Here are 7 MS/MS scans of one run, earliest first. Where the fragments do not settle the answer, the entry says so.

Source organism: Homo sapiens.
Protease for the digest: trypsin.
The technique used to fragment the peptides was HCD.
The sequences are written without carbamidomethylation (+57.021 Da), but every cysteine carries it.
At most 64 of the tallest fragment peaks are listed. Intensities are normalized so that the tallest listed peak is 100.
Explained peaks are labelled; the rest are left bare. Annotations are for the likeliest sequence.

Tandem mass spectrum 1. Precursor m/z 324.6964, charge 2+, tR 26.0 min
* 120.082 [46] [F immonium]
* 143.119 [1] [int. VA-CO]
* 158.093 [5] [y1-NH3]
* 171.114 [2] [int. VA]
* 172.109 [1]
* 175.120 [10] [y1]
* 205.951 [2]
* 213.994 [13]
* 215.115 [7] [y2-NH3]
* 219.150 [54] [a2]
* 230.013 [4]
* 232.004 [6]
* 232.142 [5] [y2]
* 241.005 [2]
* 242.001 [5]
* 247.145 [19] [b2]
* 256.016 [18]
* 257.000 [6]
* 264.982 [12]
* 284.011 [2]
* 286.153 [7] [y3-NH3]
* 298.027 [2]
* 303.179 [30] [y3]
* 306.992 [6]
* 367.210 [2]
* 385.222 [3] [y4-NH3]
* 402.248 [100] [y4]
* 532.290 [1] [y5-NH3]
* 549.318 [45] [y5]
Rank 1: VFVAGR [0.99]
Molecular formula: C30H49N9O7; Explained intensity: 81%

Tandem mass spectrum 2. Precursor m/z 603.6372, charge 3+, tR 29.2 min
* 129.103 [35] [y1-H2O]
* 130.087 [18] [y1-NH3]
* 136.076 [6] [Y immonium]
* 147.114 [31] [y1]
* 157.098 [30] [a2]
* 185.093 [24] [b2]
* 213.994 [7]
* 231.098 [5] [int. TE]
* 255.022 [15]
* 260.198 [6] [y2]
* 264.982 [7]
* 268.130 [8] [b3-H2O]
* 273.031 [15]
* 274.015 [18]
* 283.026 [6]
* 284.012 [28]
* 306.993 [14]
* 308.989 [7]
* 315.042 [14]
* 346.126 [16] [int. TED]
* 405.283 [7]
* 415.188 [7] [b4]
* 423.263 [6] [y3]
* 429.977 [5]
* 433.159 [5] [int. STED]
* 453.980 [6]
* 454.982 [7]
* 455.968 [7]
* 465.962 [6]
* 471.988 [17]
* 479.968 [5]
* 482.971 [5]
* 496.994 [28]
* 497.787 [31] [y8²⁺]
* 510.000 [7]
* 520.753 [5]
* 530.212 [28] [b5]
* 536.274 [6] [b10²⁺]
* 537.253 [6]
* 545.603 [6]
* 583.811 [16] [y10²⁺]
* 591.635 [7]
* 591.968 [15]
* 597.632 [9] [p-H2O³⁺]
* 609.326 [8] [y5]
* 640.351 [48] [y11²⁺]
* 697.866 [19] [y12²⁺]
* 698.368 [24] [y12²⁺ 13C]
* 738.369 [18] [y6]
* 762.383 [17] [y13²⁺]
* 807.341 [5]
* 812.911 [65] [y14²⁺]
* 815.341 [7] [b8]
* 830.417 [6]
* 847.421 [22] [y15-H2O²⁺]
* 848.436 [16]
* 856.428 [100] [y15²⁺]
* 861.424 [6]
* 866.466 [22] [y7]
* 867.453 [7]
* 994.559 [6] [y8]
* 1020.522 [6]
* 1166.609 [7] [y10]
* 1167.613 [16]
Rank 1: PSTEDLGDKKEGEYIK [0.99]
Molecular formula: C78H125N19O30; Explained intensity: 66%

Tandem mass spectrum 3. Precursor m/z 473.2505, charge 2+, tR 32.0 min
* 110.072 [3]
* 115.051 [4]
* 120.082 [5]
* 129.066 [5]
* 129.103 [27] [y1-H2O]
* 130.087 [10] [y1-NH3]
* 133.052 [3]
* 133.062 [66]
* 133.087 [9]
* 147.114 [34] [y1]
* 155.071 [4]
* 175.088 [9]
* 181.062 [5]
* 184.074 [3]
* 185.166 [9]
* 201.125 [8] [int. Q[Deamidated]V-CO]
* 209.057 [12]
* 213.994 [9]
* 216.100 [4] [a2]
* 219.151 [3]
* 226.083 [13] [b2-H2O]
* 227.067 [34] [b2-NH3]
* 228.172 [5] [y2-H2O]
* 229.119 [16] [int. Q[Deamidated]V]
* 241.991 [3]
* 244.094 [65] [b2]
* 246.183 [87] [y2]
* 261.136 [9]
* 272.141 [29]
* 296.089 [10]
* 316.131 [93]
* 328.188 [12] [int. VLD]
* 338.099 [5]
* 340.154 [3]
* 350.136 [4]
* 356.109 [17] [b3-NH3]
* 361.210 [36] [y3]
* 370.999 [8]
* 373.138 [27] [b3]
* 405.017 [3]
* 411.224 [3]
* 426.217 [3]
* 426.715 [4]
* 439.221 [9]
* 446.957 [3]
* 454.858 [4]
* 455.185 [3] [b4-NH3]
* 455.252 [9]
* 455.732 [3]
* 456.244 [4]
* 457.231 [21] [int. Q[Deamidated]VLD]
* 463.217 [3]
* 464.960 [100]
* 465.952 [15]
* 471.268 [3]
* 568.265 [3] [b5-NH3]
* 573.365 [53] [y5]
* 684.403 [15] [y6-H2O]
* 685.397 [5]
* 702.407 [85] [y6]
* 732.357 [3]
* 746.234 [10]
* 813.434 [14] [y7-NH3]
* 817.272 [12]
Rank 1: DQQ[Deamidated]VLDVK [0.99]
Molecular formula: C40H68N10O16; Explained intensity: 54%

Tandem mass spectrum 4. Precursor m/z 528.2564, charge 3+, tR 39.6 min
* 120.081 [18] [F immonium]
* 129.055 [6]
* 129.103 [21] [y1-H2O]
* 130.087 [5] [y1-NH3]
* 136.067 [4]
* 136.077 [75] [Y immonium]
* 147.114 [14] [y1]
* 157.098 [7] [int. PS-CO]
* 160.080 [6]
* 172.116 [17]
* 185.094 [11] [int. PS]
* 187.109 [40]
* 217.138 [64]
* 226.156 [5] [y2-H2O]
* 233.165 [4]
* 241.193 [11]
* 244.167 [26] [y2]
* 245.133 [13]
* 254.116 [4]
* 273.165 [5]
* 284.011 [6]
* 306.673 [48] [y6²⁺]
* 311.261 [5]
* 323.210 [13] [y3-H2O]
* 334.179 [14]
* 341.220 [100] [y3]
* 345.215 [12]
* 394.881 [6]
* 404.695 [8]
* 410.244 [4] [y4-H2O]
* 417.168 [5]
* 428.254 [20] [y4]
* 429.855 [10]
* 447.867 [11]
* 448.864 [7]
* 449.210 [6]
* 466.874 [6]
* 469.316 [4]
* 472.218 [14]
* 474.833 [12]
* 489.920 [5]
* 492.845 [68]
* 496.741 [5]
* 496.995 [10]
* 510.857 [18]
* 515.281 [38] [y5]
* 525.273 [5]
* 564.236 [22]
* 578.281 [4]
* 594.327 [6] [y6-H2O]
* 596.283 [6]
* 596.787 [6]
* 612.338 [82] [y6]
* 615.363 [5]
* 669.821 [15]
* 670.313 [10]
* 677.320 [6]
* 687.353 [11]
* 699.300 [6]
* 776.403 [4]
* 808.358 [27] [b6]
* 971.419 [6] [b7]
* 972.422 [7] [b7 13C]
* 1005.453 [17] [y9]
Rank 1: [Acetyl]-M[Oxidation]LFKDDYPSSPPK [0.99]
Molecular formula: C72H107N15O23S; Explained intensity: 52%

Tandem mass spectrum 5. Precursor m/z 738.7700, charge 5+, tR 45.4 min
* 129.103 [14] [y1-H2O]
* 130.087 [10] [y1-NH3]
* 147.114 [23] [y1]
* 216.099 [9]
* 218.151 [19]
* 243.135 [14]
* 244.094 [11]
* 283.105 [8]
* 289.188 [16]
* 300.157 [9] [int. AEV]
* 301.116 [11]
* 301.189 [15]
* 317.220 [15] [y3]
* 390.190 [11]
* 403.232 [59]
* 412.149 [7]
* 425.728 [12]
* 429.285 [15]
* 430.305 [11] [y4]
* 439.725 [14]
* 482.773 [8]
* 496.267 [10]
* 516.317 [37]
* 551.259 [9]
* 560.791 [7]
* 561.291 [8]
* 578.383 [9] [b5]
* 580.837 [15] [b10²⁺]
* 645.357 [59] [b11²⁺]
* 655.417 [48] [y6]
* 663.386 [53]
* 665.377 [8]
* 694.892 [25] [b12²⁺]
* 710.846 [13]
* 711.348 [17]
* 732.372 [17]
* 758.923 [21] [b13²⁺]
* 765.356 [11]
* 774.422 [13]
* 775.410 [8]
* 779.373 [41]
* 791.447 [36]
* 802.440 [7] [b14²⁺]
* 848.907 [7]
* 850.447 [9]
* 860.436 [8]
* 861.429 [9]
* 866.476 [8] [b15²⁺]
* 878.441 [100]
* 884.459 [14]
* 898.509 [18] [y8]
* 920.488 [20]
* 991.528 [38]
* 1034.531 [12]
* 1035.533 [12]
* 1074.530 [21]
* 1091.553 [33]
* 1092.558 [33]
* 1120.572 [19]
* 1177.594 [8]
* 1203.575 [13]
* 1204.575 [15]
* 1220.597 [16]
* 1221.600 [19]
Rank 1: RKPPVPLDWAEVQSQGEETN[Deamidated]ASDQQNEPQLGLK [0.40] or RKPPVPLDWAEVQSQGEETNASDQQ[Deamidated]NEPQLGLK [0.20] or RKPPVPLDWAEVQSQGEETNASDQ[Deamidated]QNEPQLGLK [0.20]

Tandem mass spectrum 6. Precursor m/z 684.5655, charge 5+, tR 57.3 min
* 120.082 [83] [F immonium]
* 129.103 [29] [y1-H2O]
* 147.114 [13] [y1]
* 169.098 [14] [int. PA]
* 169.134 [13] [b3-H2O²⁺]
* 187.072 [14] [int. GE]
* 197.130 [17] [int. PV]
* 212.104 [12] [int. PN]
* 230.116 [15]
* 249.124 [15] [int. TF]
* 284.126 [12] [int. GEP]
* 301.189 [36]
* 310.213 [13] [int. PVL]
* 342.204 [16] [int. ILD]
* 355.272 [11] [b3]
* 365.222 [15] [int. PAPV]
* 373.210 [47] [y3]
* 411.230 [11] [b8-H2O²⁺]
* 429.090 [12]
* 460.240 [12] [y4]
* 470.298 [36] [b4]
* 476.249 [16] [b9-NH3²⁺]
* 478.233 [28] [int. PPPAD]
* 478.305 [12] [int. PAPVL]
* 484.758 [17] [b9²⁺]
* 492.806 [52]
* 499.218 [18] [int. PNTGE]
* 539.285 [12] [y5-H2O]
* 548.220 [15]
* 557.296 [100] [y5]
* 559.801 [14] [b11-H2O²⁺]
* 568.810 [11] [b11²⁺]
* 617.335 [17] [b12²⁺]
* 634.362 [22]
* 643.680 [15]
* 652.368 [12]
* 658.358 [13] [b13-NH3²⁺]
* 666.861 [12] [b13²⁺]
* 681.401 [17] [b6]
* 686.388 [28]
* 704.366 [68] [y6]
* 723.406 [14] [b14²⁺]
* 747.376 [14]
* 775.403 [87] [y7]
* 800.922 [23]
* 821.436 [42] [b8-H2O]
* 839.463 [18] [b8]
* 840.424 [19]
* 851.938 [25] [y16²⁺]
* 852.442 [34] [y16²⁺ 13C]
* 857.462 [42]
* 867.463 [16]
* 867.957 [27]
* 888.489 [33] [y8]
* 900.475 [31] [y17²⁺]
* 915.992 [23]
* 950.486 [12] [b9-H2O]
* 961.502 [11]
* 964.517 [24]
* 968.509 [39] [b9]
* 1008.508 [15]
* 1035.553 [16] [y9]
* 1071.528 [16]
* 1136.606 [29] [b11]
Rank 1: KILDPNTGEPAPVLSSPPPADVSTFLAFPSPEK [0.99]
Molecular formula: C157H244N36O49; Explained intensity: 72%

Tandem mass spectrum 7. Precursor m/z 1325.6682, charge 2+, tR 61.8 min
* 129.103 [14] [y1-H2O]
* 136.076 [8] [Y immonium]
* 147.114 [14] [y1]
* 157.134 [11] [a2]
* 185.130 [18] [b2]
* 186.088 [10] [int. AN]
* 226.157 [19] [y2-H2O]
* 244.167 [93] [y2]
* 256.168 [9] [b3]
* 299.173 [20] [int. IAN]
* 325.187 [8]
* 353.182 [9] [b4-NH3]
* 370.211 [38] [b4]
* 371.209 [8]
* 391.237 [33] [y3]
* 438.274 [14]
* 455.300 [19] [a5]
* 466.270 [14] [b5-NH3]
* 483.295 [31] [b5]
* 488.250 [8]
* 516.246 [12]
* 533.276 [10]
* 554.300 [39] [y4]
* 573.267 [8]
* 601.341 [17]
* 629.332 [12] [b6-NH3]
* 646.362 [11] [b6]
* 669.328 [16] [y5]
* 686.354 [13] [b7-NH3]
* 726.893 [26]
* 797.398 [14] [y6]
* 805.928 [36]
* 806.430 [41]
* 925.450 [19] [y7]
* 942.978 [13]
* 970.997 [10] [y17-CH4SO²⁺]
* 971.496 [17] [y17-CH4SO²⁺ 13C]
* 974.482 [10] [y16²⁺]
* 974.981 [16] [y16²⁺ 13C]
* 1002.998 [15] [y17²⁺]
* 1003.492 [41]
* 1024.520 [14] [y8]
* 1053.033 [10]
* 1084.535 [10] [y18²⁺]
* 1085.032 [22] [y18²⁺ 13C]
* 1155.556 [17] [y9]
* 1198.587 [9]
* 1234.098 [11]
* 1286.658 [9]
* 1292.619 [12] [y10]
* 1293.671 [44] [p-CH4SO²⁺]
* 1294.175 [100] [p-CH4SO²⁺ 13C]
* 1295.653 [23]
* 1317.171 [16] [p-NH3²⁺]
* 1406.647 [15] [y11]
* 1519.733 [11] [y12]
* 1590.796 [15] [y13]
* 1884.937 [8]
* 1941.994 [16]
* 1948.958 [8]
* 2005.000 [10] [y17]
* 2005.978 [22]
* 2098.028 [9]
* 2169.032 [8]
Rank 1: AIANLYGPLM[Oxidation]ALNHMVQQDYFPK [0.99]
Molecular formula: C121H184N30O33S2; Explained intensity: 69%